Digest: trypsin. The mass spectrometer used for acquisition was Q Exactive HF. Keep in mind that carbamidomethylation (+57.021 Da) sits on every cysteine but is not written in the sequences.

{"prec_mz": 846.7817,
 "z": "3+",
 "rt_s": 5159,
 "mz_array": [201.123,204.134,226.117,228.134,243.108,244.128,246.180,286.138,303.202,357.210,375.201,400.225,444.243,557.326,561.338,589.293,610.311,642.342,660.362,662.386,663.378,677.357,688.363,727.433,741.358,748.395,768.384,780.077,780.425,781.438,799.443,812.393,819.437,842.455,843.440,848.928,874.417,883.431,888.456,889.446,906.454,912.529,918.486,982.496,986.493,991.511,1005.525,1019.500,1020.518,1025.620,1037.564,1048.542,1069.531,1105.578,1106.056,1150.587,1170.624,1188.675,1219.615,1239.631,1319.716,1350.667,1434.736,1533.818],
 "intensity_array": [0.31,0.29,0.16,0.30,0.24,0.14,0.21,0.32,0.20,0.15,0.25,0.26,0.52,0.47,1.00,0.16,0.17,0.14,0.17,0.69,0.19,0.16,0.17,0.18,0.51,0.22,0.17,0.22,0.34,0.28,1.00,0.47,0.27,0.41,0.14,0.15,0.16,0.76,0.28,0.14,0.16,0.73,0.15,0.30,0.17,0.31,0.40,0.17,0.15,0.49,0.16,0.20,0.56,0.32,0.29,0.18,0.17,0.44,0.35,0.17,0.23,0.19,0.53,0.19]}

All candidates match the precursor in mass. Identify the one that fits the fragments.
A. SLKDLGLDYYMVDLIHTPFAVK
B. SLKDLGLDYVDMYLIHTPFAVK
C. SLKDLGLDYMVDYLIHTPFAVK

SLKDLGLDYVDMYLIHTPFAVK, labeled B. Matched b and y ions per candidate: 18 for A, 25 for B and 20 for C.

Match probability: 99%
Ions assigned: 201.123 [b2] | 244.128 [int(KD)] | 246.180 [y2] | 286.138 [int(DLG)] | 357.210 [int(LKD)] | 400.225 [y7++] | 444.243 [b4] | 557.326 [b5] | 561.338 [y5] | 610.311 [b11++] | 660.362 [y11++] | 662.386 [y6] | 727.433 [b7] | 780.077 [y20+++] | 781.438 [y7-H2O] | 799.443 [y7] | 842.455 [b8] | 848.928 [y14++] | 906.454 [y15++] | 912.529 [y8] | 982.496 [y17-H2O++] | 991.511 [y17++] | 1005.525 [b9] | 1025.620 [y9] | 1105.578 [y19++] | 1188.675 [y10] | 1219.615 [b11] | 1319.716 [y11] | 1350.667 [b12] | 1434.736 [y12] | 1533.818 [y13]
Looks chimeric with: LNFVDVATGSLGQGLSVAAGM(+15.99)AYVGK (3+, m/z 847.77): 204.134 [y2] | 228.134 [b2] | 303.202 [y3] | 375.201 [b3] | 589.293 [b5] | 688.363 [b6] | 741.358 [y7] | 812.393 [y8] | 883.431 [y9] | 1069.531 [y11] | 1239.631 [y13]